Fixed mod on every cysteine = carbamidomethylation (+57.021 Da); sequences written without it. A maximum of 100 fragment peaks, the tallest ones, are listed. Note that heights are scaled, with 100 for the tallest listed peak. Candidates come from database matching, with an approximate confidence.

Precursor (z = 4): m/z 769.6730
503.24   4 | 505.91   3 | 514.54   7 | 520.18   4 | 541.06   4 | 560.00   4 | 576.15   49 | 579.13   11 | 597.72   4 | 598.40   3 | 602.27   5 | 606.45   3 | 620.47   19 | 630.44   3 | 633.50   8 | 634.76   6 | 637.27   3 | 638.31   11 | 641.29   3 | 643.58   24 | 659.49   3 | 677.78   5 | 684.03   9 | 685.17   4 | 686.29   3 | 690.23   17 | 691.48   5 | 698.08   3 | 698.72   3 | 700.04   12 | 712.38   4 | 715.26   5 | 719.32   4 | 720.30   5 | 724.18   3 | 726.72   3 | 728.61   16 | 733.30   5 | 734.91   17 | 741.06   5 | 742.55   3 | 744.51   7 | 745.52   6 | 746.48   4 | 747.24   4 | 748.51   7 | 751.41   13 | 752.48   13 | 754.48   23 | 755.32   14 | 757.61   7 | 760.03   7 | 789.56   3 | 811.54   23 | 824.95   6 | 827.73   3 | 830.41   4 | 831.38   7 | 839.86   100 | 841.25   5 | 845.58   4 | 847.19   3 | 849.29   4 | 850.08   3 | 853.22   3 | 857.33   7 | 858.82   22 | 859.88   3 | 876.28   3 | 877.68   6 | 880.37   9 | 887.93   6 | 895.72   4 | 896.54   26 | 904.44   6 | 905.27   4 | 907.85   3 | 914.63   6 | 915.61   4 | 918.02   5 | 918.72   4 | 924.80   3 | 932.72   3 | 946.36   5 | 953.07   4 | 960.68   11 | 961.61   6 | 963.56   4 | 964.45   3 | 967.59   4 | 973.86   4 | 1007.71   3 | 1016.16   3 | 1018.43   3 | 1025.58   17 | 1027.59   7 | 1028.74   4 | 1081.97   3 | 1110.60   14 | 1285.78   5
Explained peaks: 712.38 is y6+ | 576.15 is y10++ | 633.50 is y11++ | 690.23 is y12++ | 754.48 is y13++ | 839.86 is y15++ | 960.68 is y17++ | 684.03 is y18+++ | 1110.60 is y20++ | 630.44 is b5+ | 744.51 is b6+ | 914.63 is b8+ | 1027.59 is b9+ | 579.13 is b10++ | 1285.78 is b11+ | 643.58 is b11++ | 700.04 is b12++ | 728.61 is b13++ | 858.82 is y23+++ or b23+++ | 915.61 is b8+ iso1 | 1028.74 is b9+ iso1
Suggested sequence: RPFTQNLGLEELGIELDPKGRIPVNNR
Match probability: 99%
Competing matches: none
Modifications: none
Molecular formula: C135H223N41O41
Precursor error: +0.1 ppm
Matched intensity: 44%
Cleavages seen: 14 of 26
Species: Mus musculus

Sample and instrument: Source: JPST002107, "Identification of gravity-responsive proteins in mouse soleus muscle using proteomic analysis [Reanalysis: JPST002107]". The sample was obtained from Mus musculus. Sample conditions: strain: C57BL/6J; material: soleus muscle; treatment: hypergravity. The proteins had been digested by trypsin. Instrument used: LTQ Orbitrap Elite. Fragment tolerance: 0.5 m/z.